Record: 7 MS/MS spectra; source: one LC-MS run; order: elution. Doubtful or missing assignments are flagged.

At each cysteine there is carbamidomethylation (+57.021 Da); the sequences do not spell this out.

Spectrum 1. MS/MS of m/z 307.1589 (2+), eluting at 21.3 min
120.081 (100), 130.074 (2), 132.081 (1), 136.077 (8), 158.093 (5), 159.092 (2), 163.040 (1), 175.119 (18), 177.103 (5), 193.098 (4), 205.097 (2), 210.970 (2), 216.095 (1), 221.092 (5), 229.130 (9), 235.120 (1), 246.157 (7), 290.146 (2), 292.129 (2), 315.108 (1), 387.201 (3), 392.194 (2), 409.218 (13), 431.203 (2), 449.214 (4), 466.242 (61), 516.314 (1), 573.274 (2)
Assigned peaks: no assignments
Hits: unassigned

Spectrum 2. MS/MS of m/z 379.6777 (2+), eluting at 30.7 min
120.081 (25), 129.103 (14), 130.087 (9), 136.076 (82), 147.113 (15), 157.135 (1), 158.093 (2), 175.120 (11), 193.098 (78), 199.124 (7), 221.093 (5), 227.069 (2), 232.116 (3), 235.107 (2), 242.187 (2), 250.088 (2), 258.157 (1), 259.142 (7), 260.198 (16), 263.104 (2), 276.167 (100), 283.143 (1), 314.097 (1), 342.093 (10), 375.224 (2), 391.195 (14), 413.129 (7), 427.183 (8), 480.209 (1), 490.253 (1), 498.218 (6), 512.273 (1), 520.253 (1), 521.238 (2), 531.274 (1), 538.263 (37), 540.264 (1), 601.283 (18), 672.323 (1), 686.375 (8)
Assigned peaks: no assignments
Hits: no peptide assigned

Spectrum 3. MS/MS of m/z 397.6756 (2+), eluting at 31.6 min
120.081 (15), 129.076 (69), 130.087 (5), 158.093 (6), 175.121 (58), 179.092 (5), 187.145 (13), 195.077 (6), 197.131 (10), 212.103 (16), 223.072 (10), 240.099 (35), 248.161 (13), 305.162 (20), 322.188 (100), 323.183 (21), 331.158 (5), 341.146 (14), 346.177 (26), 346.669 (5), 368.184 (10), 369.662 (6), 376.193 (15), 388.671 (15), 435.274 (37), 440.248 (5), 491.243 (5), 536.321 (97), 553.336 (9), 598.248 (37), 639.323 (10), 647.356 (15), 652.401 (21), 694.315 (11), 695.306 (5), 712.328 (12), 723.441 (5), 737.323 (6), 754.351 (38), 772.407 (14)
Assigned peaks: no assignments
Hits: no confident match

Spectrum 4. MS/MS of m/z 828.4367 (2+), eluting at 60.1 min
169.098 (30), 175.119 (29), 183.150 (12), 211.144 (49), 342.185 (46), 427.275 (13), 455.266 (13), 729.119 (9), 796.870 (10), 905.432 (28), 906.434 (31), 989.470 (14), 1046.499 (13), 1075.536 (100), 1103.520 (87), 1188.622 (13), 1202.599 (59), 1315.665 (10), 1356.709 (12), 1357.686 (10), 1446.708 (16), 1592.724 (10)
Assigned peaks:
175.119: y1
905.432: y8
906.434: y8 isotope
1075.536: y10
1188.622: y11
1356.709: y13
Hits:
1. ADLPAIGLSTVENAER: 0.90
Mass error: +3.8 ppm | From protein: Phosphatidate cytidyltransferase (BruAb1_1156, Q57CY9) | Position in protein: 241-256

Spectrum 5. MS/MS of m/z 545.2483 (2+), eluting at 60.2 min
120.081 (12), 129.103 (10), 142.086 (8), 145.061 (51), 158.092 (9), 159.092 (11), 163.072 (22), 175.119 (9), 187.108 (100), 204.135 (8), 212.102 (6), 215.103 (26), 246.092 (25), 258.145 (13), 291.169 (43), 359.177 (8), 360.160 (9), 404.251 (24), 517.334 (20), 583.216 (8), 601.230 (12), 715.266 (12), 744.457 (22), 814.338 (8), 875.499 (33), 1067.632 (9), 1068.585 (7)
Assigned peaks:
145.061: y2-H2O
159.092: imm(W)
163.072: y2
212.102: b2
258.145: y3-H2O
583.216: b5-NH3
601.230: int. PDWSD
715.266: b6
814.338: b7
Hits:
1. NPDWSDVLGS: 0.85
Mass error: +4.2 ppm | From protein: N-acetyltransferase domain-containing protein (BruAb1_1581, Q57BS8) | Position in protein: 88-97
Probable second peptide in the scan: DVMNILISGK, 2+, precursor 545.30. Ions: y2 204.135, b2 215.103, y3 291.169, y4 404.251, y5 517.334, y7 744.457, y8 875.499

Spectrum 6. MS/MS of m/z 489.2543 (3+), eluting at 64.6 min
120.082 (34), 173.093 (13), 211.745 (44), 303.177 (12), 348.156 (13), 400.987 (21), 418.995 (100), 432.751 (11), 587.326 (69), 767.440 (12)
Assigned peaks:
120.082: imm(F)
173.093: a2
303.177: y3
348.156: int. EAF
587.326: y6
Hits:
1. AEAFFEAIVGQGAR: 0.60

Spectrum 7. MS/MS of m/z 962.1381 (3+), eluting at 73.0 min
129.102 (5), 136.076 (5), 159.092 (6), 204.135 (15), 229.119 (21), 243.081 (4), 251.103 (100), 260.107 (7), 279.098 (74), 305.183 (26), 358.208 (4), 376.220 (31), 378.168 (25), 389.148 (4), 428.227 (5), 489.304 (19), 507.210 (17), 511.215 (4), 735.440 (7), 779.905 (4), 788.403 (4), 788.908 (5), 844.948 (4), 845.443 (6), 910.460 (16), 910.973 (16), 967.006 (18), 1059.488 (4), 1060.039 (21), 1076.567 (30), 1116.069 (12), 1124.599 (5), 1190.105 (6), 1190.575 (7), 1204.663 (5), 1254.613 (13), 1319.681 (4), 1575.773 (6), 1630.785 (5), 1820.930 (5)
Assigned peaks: no assignments
Hits: no peptide assigned

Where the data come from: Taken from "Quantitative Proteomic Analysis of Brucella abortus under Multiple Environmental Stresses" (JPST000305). The sample under study is from Brucella abortus. Conditions of this sample: strain: 104-M; material: cells. Proteins were digested with trypsin. Instrument of acquisition: Q Exactive.